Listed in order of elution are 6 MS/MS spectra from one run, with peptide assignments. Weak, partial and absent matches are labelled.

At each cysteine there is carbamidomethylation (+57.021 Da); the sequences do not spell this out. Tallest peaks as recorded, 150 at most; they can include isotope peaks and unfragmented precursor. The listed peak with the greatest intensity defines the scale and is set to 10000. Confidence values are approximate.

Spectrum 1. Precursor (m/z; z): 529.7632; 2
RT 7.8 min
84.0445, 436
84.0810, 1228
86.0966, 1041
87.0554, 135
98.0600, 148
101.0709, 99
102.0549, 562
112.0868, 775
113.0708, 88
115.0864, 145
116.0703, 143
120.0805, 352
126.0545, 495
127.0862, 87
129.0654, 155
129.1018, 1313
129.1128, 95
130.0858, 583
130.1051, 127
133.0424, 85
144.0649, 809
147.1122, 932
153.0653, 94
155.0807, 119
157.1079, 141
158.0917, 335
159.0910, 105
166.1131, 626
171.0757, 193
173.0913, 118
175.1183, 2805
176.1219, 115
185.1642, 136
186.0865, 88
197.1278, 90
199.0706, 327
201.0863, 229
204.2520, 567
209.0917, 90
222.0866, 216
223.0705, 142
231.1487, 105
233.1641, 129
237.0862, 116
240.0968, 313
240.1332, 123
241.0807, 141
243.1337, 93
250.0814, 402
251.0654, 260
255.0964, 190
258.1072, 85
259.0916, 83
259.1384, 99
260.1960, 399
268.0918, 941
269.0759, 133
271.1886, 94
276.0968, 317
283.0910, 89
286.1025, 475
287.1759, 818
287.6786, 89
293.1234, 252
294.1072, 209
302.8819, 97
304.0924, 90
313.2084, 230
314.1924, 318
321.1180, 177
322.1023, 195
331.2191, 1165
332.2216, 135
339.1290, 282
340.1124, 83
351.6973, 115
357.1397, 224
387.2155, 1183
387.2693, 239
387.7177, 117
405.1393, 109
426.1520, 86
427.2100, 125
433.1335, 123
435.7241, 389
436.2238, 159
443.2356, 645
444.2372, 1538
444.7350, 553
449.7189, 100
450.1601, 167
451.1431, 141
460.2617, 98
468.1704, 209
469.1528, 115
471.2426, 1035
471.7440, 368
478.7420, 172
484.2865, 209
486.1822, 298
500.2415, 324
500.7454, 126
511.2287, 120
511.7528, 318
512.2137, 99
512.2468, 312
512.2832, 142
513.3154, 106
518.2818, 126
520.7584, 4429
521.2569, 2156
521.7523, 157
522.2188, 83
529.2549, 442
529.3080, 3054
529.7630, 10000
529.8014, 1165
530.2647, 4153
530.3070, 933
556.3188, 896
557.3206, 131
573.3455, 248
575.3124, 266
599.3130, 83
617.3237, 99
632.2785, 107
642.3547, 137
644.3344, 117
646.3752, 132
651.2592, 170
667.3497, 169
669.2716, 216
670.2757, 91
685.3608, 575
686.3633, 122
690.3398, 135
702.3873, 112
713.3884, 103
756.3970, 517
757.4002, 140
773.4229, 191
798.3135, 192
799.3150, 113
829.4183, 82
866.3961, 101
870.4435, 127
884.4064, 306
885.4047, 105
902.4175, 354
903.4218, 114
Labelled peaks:
84.0445: a1
86.0966: Imm-L/I
101.0709: Imm-Q
102.0549: Imm-E
112.0868: Imm-R-17
129.1128: Imm-R
157.1079: y1-18
158.0917: y1-17
171.0757: a2
173.0913: internal-AE-28
175.1183: y1
176.1219: y1 iso1
199.0706: b2
201.0863: internal-AE
243.1337: internal-EL
258.1072: a3
268.0918: b3-18
269.0759: b3-17
286.1025: b3
287.1759: y4^2+
287.6786: y4^2+ iso1
339.1290: b4-18
340.1124: b4-17
351.6973: y5^2+
357.1397: b4
387.2155: y6^2+
387.7177: y6^2+ iso1
443.2356: y3-17
460.2617: y3
468.1704: b5-18
469.1528: b5-17
486.1822: b5
520.7584: precursor-18^2+
521.2569: precursor-18^2+ iso1
529.7630: precursor^2+
530.2647: precursor^2+ iso1
556.3188: y4-17
557.3206: y4-17 iso1
573.3455: y4
685.3608: y5-17
686.3633: y5-17 iso1
702.3873: y5
756.3970: y6-17
757.4002: y6-17 iso1
773.4229: y6
866.3961: b8-18
884.4064: b8
885.4047: b8 iso1
Best candidate: (pyro)-QSSAELRER [possible]; (pyro)-QSSAELERR [possible]
Two adjacent residues could be the other way round.

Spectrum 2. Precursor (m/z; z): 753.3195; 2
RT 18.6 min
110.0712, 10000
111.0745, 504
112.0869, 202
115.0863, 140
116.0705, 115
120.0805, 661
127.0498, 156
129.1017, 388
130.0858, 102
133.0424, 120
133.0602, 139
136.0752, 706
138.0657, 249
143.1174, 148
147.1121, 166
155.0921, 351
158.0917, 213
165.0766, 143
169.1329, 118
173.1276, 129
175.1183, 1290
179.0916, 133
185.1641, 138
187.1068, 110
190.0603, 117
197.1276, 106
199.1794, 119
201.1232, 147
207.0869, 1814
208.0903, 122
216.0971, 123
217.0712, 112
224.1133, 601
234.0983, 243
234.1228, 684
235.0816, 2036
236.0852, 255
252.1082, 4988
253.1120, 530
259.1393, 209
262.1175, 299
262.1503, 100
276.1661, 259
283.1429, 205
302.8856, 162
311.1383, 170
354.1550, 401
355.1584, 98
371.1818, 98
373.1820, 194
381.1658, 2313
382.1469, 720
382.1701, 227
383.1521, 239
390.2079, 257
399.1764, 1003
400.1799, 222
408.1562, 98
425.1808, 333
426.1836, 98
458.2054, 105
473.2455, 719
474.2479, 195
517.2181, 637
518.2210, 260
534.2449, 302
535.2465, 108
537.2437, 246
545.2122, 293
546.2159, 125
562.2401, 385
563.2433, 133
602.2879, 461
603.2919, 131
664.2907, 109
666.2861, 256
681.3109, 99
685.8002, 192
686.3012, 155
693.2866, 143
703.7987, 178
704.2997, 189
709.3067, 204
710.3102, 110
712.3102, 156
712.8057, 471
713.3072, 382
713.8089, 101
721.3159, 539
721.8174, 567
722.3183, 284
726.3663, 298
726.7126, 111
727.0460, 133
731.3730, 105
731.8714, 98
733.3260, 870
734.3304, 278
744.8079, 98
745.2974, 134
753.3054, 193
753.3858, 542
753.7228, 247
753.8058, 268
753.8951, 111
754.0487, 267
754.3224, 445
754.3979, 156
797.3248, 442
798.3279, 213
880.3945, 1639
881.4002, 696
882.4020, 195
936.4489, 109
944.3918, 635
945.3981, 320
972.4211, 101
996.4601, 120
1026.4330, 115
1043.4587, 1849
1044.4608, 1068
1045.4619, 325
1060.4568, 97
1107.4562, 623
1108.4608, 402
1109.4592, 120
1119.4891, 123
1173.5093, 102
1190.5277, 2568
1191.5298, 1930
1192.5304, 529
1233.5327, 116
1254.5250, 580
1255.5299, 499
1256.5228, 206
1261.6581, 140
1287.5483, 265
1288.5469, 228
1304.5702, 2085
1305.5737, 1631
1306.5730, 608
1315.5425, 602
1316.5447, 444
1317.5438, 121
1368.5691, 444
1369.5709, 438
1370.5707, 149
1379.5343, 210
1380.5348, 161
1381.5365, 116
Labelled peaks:
110.0712: Imm-H
111.0745: Imm-H iso1
112.0869: Imm-R-17
120.0805: Imm-F
136.0752: Imm-Y
158.0917: y1-17
175.1183: y1
216.0971: internal-NT
224.1133: a2
234.0983: b2-18
234.1228: internal-NF-28
235.0816: b2-17
236.0852: b2-17 iso1
252.1082: b2
253.1120: b2 iso1
259.1393: y2-17
262.1175: internal-NF
276.1661: y2
283.1429: internal-FY-28
311.1383: internal-FY
371.1818: a3
373.1820: y3-17
381.1658: b3-18
382.1469: b3-17
382.1701: b3-18 iso1
383.1521: b3-17 iso1
390.2079: y3
399.1764: b3
400.1799: b3 iso1
408.1562: internal-FME
425.1808: internal-NFY
426.1836: internal-NFY iso1
458.2054: internal-FYF
473.2455: y4-64
474.2479: y4-64 iso1
534.2449: a4
535.2465: a4 iso1
537.2437: y4
545.2122: b4-17
546.2159: b4-17 iso1
562.2401: b4
563.2433: b4 iso1
602.2879: y5-64
603.2919: y5-64 iso1
666.2861: y5
681.3109: a5
709.3067: b5
710.3102: b5 iso1
721.3159: precursor-64^2+
721.8174: precursor-64^2+ iso1
722.3183: precursor-64^2+ iso2
733.3260: y6-64
734.3304: y6-64 iso1
744.8079: precursor-17^2+
797.3248: y6
798.3279: y6 iso1
880.3945: y7-64
881.4002: y7-64 iso1
882.4020: y7-64 iso2
944.3918: y7
945.3981: y7 iso1
1043.4587: y8-64
1044.4608: y8-64 iso1
1045.4619: y8-64 iso2
1107.4562: y8
1108.4608: y8 iso1
1109.4592: y8 iso2
1190.5277: y9-64
1191.5298: y9-64 iso1
1192.5304: y9-64 iso2
1254.5250: y9
1255.5299: y9 iso1
1256.5228: y9 iso2
1304.5702: y10-64
1305.5737: y10-64 iso1
1306.5730: y10-64 iso2
1368.5691: y10
1369.5709: y10 iso1
1370.5707: y10 iso2
Best candidate: HNFYFMEM(ox)NTR [confident]

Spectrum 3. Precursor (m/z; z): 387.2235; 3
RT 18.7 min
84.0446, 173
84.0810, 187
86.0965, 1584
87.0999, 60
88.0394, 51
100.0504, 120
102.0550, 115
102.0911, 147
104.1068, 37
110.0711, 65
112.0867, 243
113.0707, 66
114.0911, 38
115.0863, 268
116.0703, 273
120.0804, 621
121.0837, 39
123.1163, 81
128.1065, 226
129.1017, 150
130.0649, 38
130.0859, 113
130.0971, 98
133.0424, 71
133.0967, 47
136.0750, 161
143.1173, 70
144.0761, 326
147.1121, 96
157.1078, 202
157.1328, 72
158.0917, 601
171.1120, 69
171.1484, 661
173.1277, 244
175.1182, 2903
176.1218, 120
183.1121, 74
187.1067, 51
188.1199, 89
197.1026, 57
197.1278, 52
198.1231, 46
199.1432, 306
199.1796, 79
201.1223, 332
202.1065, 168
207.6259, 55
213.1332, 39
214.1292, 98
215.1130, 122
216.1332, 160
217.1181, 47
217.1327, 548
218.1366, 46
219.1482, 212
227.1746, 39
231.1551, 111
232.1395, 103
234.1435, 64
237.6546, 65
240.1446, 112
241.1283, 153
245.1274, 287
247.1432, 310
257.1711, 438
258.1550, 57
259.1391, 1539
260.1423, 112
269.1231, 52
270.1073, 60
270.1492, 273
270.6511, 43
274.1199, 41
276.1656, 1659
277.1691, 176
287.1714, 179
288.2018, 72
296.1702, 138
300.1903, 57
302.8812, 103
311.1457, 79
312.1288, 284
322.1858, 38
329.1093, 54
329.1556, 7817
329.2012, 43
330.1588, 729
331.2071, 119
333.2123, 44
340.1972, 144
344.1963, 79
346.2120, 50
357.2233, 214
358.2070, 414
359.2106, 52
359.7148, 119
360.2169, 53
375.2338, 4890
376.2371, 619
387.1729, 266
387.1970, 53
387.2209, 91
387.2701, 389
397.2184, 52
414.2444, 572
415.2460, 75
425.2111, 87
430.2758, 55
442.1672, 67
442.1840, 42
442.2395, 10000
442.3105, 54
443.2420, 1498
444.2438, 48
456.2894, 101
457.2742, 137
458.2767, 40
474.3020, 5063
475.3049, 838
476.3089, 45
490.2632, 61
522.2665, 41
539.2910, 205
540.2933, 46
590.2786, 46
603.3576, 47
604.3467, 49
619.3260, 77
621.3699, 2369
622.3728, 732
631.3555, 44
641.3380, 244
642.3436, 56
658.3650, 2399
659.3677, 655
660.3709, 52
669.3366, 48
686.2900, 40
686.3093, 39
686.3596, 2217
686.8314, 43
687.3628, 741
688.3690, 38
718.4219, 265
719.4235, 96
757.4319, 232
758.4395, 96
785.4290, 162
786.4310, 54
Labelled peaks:
86.0965: Imm-L/I
87.0999: Imm-L/I iso1
88.0394: Imm-D
112.0867: Imm-R-17
120.0804: Imm-F
121.0837: Imm-F iso1
157.1078: y1-18
158.0917: y1-17
171.1484: internal-VV-28
173.1277: internal-VT-28
175.1182: y1
176.1218: y1 iso1
183.1121: internal-VT-18
188.1199: y3^2+
197.1026: b2-17
199.1432: internal-VV
201.1223: internal-VT
214.1292: b2
217.1327: internal-PF-28
218.1366: internal-PF-28 iso1
219.1482: internal-FV-28
237.6546: y4^2+
245.1274: internal-PF
247.1432: internal-FV
258.1550: y2-18
259.1391: y2-17
260.1423: y2-17 iso1
270.1492: b5^2+
270.6511: b5^2+ iso1
276.1656: y2
277.1691: y2 iso1
300.1903: internal-VVT
311.1457: b3-18
312.1288: b3-17
329.1556: b3
330.1588: b3 iso1
344.1963: internal-PFV
346.2120: internal-FVV
357.2233: y3-18
358.2070: y3-17
359.2106: y3-17 iso1
359.7148: y6^2+
360.2169: y6^2+ iso1
375.2338: y3
376.2371: y3 iso1
387.2209: precursor^3+
414.2444: a4
415.2460: a4 iso1
425.2111: b4-17
442.2395: b4
443.2420: b4 iso1
444.2438: b4 iso2
456.2894: y4-18
457.2742: y4-17
458.2767: y4-17 iso1
474.3020: y4
475.3049: y4 iso1
476.3089: y4 iso2
522.2665: b5-17
539.2910: b5
540.2933: b5 iso1
603.3576: y5-18
604.3467: y5-17
621.3699: y5
622.3728: y5 iso1
658.3650: a6
659.3677: a6 iso1
660.3709: a6 iso2
669.3366: b6-17
686.3596: b6
687.3628: b6 iso1
688.3690: b6 iso2
718.4219: y6
719.4235: y6 iso1
757.4319: a7
758.4395: a7 iso1
785.4290: b7
786.4310: b7 iso1
Best candidate: RGDLPFVVTR [confident]

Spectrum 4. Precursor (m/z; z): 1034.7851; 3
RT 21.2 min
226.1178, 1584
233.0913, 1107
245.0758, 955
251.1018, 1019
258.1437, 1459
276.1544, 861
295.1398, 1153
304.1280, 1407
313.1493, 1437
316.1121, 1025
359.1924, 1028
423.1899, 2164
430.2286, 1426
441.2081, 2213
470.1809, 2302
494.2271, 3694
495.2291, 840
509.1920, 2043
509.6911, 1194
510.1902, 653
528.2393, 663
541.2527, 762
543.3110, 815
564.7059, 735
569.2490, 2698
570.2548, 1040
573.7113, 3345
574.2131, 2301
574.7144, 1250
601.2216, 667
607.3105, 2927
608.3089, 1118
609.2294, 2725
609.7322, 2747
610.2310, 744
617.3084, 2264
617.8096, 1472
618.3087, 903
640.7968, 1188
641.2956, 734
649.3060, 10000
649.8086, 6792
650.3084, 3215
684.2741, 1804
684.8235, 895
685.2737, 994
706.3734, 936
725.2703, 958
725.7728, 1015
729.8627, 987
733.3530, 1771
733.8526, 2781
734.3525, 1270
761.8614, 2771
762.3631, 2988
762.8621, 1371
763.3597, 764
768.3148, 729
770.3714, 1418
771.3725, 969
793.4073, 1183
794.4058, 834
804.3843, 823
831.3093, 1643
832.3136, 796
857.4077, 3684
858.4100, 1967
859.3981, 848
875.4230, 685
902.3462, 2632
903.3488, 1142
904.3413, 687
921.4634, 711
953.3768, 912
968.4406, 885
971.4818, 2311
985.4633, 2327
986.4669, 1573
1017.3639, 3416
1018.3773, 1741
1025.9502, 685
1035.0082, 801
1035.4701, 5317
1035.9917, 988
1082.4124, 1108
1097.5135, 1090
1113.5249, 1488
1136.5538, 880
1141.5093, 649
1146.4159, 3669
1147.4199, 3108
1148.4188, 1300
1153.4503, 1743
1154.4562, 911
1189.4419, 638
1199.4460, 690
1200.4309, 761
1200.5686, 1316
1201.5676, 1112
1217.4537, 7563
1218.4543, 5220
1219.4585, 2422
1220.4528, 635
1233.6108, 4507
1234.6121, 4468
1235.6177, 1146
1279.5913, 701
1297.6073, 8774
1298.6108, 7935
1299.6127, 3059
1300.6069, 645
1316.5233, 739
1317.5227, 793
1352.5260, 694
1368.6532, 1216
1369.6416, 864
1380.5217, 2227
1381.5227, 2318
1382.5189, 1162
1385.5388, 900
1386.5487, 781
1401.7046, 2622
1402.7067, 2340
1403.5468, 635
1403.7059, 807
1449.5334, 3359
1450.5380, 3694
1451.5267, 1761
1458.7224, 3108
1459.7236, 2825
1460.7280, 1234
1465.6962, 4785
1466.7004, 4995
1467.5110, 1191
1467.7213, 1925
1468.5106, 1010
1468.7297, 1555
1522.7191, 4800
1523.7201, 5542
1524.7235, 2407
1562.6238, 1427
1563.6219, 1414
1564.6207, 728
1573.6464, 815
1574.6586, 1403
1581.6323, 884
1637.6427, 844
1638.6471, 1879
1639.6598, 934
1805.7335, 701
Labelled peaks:
226.1178: internal-GPA
233.0913: internal-YS-18
245.0758: internal-DE
251.1018: internal-YS
258.1437: y2-18
276.1544: y2
295.1398: internal-PSQ-18
313.1493: internal-PSQ
316.1121: internal-ADE
359.1924: y3-64
423.1899: y3
430.2286: y4-64
441.2081: internal-PSQQ
470.1809: b4
494.2271: y4
495.2291: internal-YLAM(ox)
509.1920: b9^2+
509.6911: b9^2+ iso1
510.1902: b9^2+ iso2
528.2393: internal-PSQQS
541.2527: a5
543.3110: y5-64
564.7059: b10-18^2+
569.2490: b5
570.2548: b5 iso1
573.7113: b10^2+
574.2131: b10^2+ iso1
574.7144: b10^2+ iso2
607.3105: y5
608.3089: y5 iso1
609.2294: b11^2+
609.7322: b11^2+ iso1
610.2310: b11^2+ iso2
617.3084: y11-64^2+
617.8096: y11-64^2+ iso1
618.3087: y11-64^2+ iso2
640.7968: y11-17^2+
641.2956: y11-17^2+ iso1
649.3060: y11^2+
649.8086: y11^2+ iso1
650.3084: y11^2+ iso2
684.2741: b6
684.8235: y12^2+
685.2737: b6 iso1
706.3734: y6-64
725.2703: b13-18^2+
725.7728: b13-18^2+ iso1
729.8627: y14-64^2+
733.3530: y13^2+
733.8526: y13^2+ iso1
734.3525: y13^2+ iso2
761.8614: y14^2+
762.3631: y14^2+ iso1
762.8621: y14^2+ iso2
763.3597: y14^2+ iso3
770.3714: y6
771.3725: y6 iso1
793.4073: y7-64
794.4058: y7-64 iso1
831.3093: b7
832.3136: b7 iso1
857.4077: y7
858.4100: y7 iso1
902.3462: b8
903.3488: b8 iso1
921.4634: y8-64
953.3768: b9-64
968.4406: y8-17
985.4633: y8
986.4669: y8 iso1
1082.4124: b10-64
1113.5249: y9
1136.5538: y10-64
1146.4159: b10
1147.4199: b10 iso1
1148.4188: b10 iso2
1153.4503: b11-64
1154.4562: b11-64 iso1
1199.4460: b11-18
1200.4309: b11-17
1217.4537: b11
1218.4543: b11 iso1
1219.4585: b11 iso2
1220.4528: b11 iso3
1233.6108: y11-64
1234.6121: y11-64 iso1
1235.6177: y11-64 iso2
1279.5913: y11-18
1297.6073: y11
1298.6108: y11 iso1
1299.6127: y11 iso2
1300.6069: y11 iso3
1316.5233: b12-64
1317.5227: b12-64 iso1
1352.5260: a12
1368.6532: y12
1380.5217: b12
1381.5227: b12 iso1
1382.5189: b12 iso2
1401.7046: y13-64
1402.7067: y13-64 iso1
1403.5468: b13-64
1403.7059: y13-64 iso2
1449.5334: b13-18
1450.5380: b13-18 iso1
1458.7224: y14-64
1459.7236: y14-64 iso1
1460.7280: y14-64 iso2
1465.6962: y13
1466.7004: y13 iso1
1522.7191: y14
1523.7201: y14 iso1
1524.7235: y14 iso2
1562.6238: b14-18
1563.6219: b14-18 iso1
1564.6207: b14-18 iso2
1573.6464: b15-64
1574.6586: b15-64 iso1
1637.6427: b15
1805.7335: b17
Best candidate: NSMHVDM(ox)ADEAYSIGPAPSQQSYLAM(ox)EK [confident]

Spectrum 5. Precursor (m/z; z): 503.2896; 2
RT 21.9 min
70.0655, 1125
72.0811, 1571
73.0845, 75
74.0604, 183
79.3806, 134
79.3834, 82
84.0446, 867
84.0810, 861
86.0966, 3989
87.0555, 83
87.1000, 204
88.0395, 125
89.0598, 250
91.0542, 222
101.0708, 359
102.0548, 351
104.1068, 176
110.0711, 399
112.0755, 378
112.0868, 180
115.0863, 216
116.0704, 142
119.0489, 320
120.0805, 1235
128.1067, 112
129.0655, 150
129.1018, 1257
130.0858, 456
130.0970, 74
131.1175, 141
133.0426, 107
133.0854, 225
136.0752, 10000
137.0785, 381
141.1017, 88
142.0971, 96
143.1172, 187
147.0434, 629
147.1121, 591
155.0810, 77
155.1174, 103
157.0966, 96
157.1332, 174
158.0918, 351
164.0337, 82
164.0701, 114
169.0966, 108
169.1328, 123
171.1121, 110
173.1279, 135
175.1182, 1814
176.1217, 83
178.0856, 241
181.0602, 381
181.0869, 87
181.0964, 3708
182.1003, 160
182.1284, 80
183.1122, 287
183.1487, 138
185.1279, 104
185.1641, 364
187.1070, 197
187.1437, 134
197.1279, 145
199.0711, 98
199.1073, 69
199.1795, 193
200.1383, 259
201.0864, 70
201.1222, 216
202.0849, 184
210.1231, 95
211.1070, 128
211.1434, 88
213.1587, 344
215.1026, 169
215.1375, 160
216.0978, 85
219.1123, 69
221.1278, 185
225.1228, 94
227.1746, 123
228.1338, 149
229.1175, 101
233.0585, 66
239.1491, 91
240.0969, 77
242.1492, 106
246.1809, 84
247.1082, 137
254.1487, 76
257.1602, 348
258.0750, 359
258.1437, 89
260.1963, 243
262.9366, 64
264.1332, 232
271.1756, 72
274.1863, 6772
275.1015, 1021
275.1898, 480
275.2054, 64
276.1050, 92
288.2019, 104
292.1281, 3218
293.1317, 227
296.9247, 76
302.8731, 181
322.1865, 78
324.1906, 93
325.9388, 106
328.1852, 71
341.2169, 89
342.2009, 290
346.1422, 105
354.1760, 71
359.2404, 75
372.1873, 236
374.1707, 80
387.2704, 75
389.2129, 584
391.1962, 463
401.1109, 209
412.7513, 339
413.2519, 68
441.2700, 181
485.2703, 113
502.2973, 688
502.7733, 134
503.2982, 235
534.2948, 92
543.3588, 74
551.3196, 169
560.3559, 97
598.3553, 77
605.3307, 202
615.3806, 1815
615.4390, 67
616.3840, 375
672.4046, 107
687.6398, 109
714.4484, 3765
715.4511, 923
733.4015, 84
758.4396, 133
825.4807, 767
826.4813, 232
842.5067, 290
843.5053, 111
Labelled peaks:
72.0811: Imm-V
73.0845: Imm-V iso1
84.0446: Imm-E-18
86.0966: Imm-L/I
87.1000: Imm-L/I iso1
101.0708: Imm-Q
102.0548: Imm-E
112.0868: Imm-R-17
136.0752: Imm-Y
137.0785: Imm-Y iso1
158.0918: y1-17
175.1182: y1
176.1217: y1 iso1
185.1641: internal-VI-28
200.1383: internal-QV-28
201.1222: internal-VE-28
211.1070: internal-VE-18
213.1587: internal-VI
228.1338: internal-QV
229.1175: internal-VE
257.1602: y2-17
264.1332: a2
274.1863: y2
275.1015: b2-17
275.1898: y2 iso1
276.1050: b2-17 iso1
292.1281: b2
293.1317: b2 iso1
324.1906: internal-EVI-18
328.1852: internal-VEV
342.2009: internal-EVI
374.1707: b3-17
387.2704: y3
391.1962: b3
412.7513: y7-18^2+
413.2519: y7-18^2+ iso1
441.2700: internal-VEVI
598.3553: y5-17
615.3806: y5
616.3840: y5 iso1
714.4484: y6
715.4511: y6 iso1
825.4807: y7-17
826.4813: y7-17 iso1
842.5067: y7
843.5053: y7 iso1
Best candidate: YQVEVIVR [probable]

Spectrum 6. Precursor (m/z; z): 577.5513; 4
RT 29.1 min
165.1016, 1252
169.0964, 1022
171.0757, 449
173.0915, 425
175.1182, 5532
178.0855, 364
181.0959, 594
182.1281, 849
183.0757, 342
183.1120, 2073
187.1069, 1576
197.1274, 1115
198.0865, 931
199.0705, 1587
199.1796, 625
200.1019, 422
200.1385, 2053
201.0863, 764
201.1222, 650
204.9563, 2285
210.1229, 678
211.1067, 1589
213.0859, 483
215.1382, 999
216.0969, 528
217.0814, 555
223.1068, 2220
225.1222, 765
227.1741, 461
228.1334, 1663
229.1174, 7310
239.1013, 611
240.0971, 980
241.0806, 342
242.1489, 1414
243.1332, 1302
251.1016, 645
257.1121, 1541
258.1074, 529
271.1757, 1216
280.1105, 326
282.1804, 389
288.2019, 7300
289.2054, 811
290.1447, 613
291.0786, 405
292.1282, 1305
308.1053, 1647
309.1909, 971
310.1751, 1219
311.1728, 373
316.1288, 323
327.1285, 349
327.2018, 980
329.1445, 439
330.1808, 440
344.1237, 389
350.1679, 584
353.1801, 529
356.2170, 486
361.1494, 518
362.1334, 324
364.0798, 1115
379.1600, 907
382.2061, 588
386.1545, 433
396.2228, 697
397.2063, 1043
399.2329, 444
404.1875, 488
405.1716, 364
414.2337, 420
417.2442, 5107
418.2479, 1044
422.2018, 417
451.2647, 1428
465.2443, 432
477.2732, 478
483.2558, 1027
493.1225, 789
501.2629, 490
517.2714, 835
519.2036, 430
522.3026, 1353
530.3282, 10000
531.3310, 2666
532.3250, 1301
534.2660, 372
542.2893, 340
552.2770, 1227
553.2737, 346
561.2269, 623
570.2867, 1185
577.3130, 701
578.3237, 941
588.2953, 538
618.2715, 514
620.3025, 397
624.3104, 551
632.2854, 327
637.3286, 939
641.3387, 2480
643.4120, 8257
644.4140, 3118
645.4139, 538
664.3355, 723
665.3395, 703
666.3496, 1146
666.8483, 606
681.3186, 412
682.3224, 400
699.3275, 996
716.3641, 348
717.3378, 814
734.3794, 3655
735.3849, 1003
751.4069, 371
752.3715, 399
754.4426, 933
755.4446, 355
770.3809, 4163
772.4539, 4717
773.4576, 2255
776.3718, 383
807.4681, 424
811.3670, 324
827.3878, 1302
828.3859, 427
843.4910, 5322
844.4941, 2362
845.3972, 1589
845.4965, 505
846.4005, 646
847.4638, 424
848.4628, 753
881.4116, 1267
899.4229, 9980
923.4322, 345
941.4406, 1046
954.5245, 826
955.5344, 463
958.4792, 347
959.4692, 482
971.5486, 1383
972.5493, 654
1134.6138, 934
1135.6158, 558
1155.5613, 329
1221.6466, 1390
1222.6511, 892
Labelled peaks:
169.0964: internal-VS-18
173.0915: internal-AE-28
175.1182: y1
183.0757: internal-AE-18
187.1069: internal-VS
198.0865: internal-QS-18
199.0705: internal-SE-18
199.1796: internal-II-28
200.1019: internal-QA
200.1385: a2
201.0863: internal-AE
210.1229: b2-18
211.1067: b2-17
215.1382: internal-EI-28
216.0969: internal-QS
217.0814: internal-SE
223.1068: internal-SY-28
225.1222: internal-EI-18
227.1741: internal-II
228.1334: b2
240.0971: internal-EQ-18
242.1489: internal-QL
243.1332: internal-EI
251.1016: internal-SY
258.1074: internal-EQ
271.1757: y2-17
288.2019: y2
289.2054: y2 iso1
292.1282: internal-YQ
309.1909: b3-18
310.1751: b3-17
327.2018: b3
329.1445: internal-QAE
356.2170: internal-EII
361.1494: internal-QSY-18
379.1600: internal-QSY
396.2228: b4-18
397.2063: b4-17
399.2329: y3-18
414.2337: b4
417.2442: y3
418.2479: y3 iso1
477.2732: y8-18^2+
483.2558: b5-18
501.2629: b5
530.3282: y4
531.3310: y4 iso1
570.2867: b6-18
588.2953: b6
643.4120: y5
644.4140: y5 iso1
645.4139: y5 iso2
666.3496: y11-18^2+
666.8483: y11-18^2+ iso1
699.3275: b7-18
717.3378: b7
754.4426: y6-18
755.4446: y6-18 iso1
772.4539: y6
773.4576: y6 iso1
827.3878: b8-18
828.3859: b8-18 iso1
843.4910: y7
844.4941: y7 iso1
845.3972: b8
845.4965: y7 iso2
846.4005: b8 iso1
954.5245: y8-17
955.5344: y8-17 iso1
958.4792: b9
971.5486: y8
972.5493: y8 iso1
1134.6138: y9
1135.6158: y9 iso1
1155.5613: b11-18
1221.6466: y10
1222.6511: y10 iso1
Best candidate: QVVSSSEQLQSYQAEIIELR [confident]

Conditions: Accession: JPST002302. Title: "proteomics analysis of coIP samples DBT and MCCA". Sampled organism(s): Mus musculus. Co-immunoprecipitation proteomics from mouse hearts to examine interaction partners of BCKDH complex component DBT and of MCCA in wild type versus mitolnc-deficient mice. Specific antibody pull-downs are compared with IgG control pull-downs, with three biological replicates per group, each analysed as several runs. Sample details: genotype: wild type; treatment: anti-MCCA antibody pull-down. Proteins were proteolysed with trypsin. Acquisition: HCD on Q Exactive.